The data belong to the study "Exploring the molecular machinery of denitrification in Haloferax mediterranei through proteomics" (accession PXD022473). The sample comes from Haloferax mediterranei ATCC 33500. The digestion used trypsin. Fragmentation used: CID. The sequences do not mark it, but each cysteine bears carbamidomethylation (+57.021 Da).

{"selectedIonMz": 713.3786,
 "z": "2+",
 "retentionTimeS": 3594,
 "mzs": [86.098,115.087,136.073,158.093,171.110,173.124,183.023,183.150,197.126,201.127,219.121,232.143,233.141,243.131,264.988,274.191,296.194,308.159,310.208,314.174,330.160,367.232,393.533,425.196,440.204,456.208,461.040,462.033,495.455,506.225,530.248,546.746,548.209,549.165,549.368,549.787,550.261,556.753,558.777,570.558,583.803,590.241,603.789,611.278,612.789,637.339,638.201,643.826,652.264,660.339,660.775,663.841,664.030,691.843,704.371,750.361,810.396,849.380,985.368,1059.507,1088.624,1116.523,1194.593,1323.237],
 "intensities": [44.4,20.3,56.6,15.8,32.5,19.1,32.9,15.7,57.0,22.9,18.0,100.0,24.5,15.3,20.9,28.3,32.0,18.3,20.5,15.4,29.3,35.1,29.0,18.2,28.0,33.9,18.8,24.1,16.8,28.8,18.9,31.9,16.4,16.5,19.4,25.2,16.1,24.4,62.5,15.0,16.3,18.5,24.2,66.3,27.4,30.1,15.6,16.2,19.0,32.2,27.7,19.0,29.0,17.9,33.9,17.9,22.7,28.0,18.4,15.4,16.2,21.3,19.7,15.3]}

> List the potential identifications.
[+26.0157]-LGLGPLHTTYDGR (very likely, 90%)

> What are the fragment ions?
ion	m/z
imm. L/I	86.098
imm. Y	136.073
y1-NH3	158.093
b2	197.126
y2	232.143
b3	310.208
b4	367.232
y7++	425.196
y10-NH3++	550.261
y10++	558.777
y5	611.278
y12++	643.826
prec-H2O++	704.371
y7	849.380
y9	1059.507
y10	1116.523
b11	1194.593

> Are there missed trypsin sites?
None present.

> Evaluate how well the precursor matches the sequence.
Theory gives m/z 713.3779; the error is then +1.0 ppm.

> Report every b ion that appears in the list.
b2, b3, b4 and b11.

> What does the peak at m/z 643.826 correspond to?
Ion y12++ is the peak at m/z 643.826: the last 12 residues (GLGPLHTTYDGR), charge 2+.